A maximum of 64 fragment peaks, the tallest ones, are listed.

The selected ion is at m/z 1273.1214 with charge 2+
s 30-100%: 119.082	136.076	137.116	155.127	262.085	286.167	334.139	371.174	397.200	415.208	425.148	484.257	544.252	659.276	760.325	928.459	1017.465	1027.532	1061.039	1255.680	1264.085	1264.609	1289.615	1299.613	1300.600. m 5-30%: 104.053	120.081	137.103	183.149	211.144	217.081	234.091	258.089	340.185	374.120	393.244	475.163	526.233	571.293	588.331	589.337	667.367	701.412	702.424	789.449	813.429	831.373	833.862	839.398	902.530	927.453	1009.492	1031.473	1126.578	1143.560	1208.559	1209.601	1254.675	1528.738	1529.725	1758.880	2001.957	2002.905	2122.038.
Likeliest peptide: TC[Carbamidomethyl]YPLESR[Label:13C(6)15N(4)]PSLSLGTITDEEMK[Label:13C(6)15N(2)] - 90%
Mods: carbamidomethylation on C2, a heavy SILAC label on R8 and a heavy SILAC label on K22; Chemical formula: C95[13C]12H175N21[15N]6O39S2; Matched intensity: 50%; Order not shown by the fragments: T1-C2, P4-R8, P9-L13, G14-I16
Ion assignments: 262.09 -> b2+; 286.17 -> y2+; 136.08 -> immonium Y; 544.25 -> y4+; 155.13 -> y1+; 1264.61 -> parent-NH3++; 397.20 -> y3-H2O+; 760.33 -> y6+; 415.21 -> y3+; 137.12 -> y1-H2O+; 1061.04 -> y19++; 1017.47 -> b8+; 659.28 -> y5+; 425.15 -> b3+; 183.15 -> internal PL-CO; 2001.96 -> b18+; 526.23 -> y4-H2O+; 234.09 -> a2+; 104.05 -> immonium M; 340.19 -> internal PLE; 211.14 -> internal PL; 217.08 -> internal ES; 374.12 -> internal DEE; 475.16 -> internal TDEE; 1031.47 -> y9+; 1528.74 -> y14+

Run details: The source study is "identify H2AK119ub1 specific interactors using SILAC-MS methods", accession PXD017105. The sample was prepared from Homo sapiens. The digest was prepared with trypsin. Instrument: Q Exactive; fragmentation: HCD.